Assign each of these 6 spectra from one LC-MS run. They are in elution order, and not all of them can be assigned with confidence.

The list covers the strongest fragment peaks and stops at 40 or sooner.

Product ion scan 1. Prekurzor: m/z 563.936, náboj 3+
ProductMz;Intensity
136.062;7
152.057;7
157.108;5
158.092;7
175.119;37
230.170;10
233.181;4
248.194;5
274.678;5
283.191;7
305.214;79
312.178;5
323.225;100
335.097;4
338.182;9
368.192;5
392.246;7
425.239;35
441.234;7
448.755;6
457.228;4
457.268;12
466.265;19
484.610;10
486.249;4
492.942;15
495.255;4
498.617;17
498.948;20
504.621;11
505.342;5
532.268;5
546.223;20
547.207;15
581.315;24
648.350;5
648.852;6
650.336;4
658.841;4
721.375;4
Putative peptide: (tmtpro)-SRS(ph)RAS(ph)PATHR (95%)
Cleavages seen: 5 of 10
Protein's organism: Mus musculus
Order not fixed by the main ion series: S3-S6, P7-T9
Peak assignments:
* 305.21 = tag ion
* 175.12 = y1
* 581.32 = y5
* 158.09 = y1-NH3
* 392.25 = b1
* 312.18 = y2
* 157.11 = y1-H2O
* 274.68 = b2 2+
* 721.38 = y7-H3PO4
* 650.34 = y6-H3PO4

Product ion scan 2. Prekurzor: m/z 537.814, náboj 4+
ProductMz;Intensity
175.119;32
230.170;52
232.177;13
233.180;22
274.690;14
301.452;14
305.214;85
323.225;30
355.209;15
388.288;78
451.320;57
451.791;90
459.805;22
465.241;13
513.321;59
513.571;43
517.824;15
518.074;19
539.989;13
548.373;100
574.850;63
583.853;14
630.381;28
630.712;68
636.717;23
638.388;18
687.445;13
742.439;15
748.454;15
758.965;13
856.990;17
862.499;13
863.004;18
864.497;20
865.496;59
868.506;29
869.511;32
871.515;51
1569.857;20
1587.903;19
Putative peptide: (ac)-GDK(tmtpro)K(tmtpro)S(ph)PTRPK(tmtpro) (90%)
Cleavages seen: 3 of 9
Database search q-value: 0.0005
Order not fixed by the main ion series: G1-S5, P6-R8
Peak assignments:
* 548.37 = y2
* 451.79 = y5 2+
* 305.21 = tag ion
* 574.85 = b5-H3PO4 2+
* 513.32 = prec-H3PO4 4+
* 451.32 = y1
* 513.57 = prec-H3PO4 4+ M+1
* 355.21 = int PTR
* 742.44 = y7-H2O 2+
* 274.69 = y2 2+
* 687.45 = y3-NH3

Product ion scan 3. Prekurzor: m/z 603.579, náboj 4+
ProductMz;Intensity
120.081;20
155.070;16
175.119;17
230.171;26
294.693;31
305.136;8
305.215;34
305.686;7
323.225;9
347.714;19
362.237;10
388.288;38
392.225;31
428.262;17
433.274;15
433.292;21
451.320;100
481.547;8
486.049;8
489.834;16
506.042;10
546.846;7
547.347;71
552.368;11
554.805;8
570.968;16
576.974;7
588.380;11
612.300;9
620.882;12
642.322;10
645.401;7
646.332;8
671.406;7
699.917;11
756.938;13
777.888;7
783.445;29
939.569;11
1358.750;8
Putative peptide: (tmtpro)-QK(tmtpro)LDFTGNSS(ph)GHK(tmtpro) (65%); or (tmtpro)-QK(tmtpro)LDFTGNS(ph)SGHK(tmtpro) (30%)
Positional isomers that this scan does not fully resolve.
Protein's organism: Mus musculus
Peak assignments (first sequence):
* 451.32 = y1
* 547.35 = b4 2+
* 305.22 = tag ion
* 294.69 = y2 2+
* 433.29 = b2 2+
* 120.08 = imm. F
* 489.83 = b3 2+
* 433.27 = b1
* 756.94 = b8 2+
* 620.88 = b5 2+
* 699.92 = b7 2+
* 588.38 = y2
* 671.41 = b6 2+
* 645.40 = y3

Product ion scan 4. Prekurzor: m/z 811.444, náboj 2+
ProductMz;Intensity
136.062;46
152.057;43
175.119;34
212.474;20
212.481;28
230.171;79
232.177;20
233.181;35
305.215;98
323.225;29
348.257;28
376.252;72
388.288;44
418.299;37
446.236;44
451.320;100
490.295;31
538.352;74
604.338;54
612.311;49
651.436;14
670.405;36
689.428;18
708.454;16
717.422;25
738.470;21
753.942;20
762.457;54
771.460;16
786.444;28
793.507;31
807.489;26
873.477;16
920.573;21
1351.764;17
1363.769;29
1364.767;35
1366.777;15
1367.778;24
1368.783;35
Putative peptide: (tmtpro)-ANNLS(ph)SLSK(tmtpro) (95%)
Cleavages seen: 8 of 8
Protein's organism: Mus musculus
Order not fixed by the main ion series: none
Peak assignments:
* 451.32 = y1
* 305.22 = tag ion
* 538.35 = y2
* 376.25 = b1
* 604.34 = b3
* 762.46 = prec-H3PO4 2+
* 490.30 = b2
* 348.26 = a1
* 786.44 = b5-H3PO4
* 807.49 = y5-H3PO4
* 717.42 = b4
* 738.47 = y4
* 920.57 = y6-H3PO4
* 689.43 = a4
* 873.48 = b6-H3PO4
* 651.44 = y3

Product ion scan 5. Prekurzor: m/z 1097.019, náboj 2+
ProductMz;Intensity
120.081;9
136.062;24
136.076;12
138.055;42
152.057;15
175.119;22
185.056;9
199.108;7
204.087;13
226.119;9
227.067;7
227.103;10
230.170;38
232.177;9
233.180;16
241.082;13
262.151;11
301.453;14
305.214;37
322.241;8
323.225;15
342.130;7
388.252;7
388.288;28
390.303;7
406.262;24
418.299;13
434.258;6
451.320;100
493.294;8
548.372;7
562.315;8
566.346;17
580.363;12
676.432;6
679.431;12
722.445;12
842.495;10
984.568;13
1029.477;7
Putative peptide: (tmtpro)-TSS(ph)EASM(ox)DAAYLDK(tmtpro) (80%); or (tmtpro)-TSSEAS(ph)M(ox)DAAYLDK(tmtpro) (15%)
Positional isomers that this scan does not fully resolve.
Protein's organism: Mus musculus
Peak assignments (first sequence):
* 451.32 = y1
* 305.21 = tag ion
* 406.26 = b1
* 566.35 = y2
* 984.57 = y6
* 136.08 = imm. Y
* 679.43 = y3
* 842.50 = y4
* 493.29 = b2
* 562.32 = b3-H3PO4

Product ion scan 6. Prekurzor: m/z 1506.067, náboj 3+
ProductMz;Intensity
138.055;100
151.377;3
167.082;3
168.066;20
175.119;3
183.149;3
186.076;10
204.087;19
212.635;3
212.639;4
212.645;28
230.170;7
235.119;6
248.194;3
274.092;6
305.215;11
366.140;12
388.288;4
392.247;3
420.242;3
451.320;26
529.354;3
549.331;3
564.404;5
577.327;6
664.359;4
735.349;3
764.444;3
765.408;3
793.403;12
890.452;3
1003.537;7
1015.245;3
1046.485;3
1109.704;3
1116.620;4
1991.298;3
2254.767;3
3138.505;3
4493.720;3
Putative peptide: (tmtpro)-SGGASEPLLPHQPSLETQLYC(cam)GQAEGGS(ph)EGPSTSGTLK(tmtpro) (20%); or (tmtpro)-SGGASEPLLPHQPSLETQLYC(cam)GQAEGGSEGPSTS(ph)GTLK(tmtpro) (20%); or (tmtpro)-SGGASEPLLPHQPSLETQLYC(cam)GQAEGGSEGPS(ph)TSGTLK(tmtpro) (15%); or (tmtpro)-SGGASEPLLPHQPSLETQLYC(cam)GQAEGGSEGPST(ph)SGTLK(tmtpro) (10%)
Positional isomers that this scan does not fully resolve.
Peak assignments (first sequence):
* 451.32 = y1
* 793.40 = b6
* 305.22 = tag ion
* 1003.54 = b8
* 577.33 = b4
* 564.40 = y2
* 1116.62 = b9
* 664.36 = b5
* 765.41 = a6
* 549.33 = a4
* 890.45 = b7
* 3138.51 = b28-H3PO4
* 392.25 = b1

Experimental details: In terms of species, the sample is from Mus musculus. Sample conditions: run type: fraction series; material: leukemia cells from xenograft; health: CRLF2-rearranged Ph-like B-cell acute lymphoblastic leukemia; treatment: ruxolitinib in vivo; extract: TiO2 phosphopeptide enrichment; mixed channels: ruxolitinib 0, 3, 7, 28, 56 days in two xenograft models; fraction: 8. Proteins were digested with trypsin. Data were collected with HCD fragmentation on Q Exactive HF.